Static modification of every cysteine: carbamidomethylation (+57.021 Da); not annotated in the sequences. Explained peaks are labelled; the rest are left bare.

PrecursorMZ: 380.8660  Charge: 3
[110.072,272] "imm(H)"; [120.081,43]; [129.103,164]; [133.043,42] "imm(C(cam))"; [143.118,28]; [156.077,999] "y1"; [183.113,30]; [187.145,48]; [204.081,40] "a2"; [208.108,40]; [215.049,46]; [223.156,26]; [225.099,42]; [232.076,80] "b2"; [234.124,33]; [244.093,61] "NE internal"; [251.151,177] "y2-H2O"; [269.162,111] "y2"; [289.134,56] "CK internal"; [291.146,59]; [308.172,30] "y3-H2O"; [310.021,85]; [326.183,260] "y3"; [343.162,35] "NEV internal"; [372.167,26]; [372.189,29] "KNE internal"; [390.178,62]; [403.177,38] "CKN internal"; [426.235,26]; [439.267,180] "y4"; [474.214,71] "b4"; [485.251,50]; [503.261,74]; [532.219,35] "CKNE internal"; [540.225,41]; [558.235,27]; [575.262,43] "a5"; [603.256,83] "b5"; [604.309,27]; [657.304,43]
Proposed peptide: ACKNEVIGLH
Confidence: very high, 99%
Modifications: only the fixed ones; Theoretical neutral mass: 1139.5757 Da; Intensity explained: 72%; Backbone bonds with an ion: 7 of 9; From protein: Pept_C1 domain-containing protein (CELE_R07E3.1, Q21810); Position in protein: 339-348; Neutral mass: 1139.576 Da; Termini: one end was not made by the enzyme; Stretches of unproven order: A1-C2, K3-N4

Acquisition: The sample is from Caenorhabditis elegans. Digested with chymotrypsin.